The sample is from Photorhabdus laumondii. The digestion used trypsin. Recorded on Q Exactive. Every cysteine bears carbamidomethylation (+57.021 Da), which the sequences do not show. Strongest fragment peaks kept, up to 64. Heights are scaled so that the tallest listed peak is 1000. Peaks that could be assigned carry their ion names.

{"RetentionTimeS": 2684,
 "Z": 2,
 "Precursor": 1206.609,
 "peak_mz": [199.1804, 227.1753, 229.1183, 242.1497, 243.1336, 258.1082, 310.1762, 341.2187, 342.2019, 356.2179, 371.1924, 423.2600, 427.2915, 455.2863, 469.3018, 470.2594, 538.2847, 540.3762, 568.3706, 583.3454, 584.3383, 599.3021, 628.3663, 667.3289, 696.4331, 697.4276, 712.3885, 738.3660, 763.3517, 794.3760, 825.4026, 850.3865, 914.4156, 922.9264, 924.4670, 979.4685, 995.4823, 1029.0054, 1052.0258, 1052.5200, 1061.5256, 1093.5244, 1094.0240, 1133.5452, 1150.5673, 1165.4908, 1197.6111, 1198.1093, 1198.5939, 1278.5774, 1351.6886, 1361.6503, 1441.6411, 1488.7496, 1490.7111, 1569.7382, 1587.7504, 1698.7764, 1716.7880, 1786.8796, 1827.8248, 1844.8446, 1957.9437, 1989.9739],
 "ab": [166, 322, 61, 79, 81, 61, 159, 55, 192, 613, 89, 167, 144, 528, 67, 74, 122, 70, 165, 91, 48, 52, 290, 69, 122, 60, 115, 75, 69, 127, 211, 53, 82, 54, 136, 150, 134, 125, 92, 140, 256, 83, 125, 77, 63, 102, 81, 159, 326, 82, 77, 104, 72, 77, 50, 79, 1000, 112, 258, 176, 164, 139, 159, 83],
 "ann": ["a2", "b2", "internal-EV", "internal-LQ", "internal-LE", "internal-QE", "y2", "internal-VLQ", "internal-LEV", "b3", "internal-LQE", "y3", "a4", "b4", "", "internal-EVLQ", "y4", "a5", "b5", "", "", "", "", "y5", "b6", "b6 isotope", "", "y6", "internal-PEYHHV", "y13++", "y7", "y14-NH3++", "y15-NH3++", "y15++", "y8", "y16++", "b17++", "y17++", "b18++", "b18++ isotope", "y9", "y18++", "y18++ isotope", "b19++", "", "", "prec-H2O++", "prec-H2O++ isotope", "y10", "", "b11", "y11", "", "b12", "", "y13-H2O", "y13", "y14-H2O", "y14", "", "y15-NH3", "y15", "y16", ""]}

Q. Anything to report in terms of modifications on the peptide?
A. No, nothing to report.

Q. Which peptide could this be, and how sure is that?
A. ILEVLQEPEYHHVSAEDLYK (near certain, 99%)

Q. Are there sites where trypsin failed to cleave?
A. It has none.

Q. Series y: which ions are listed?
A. y2, y3, y4, y5, y6, y7, y8, y9, y10, y11, y13, y14, y15, y16, y17 and y18.

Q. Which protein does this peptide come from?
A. Ferric uptake regulation protein (fur, A0A6L9JJE1), residues 22 to 41.

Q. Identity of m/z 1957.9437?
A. The ion y16 gives the peak at m/z 1957.9437; it corresponds to the last 16 residues (LQEPEYHHVSAEDLYK), charge 1+.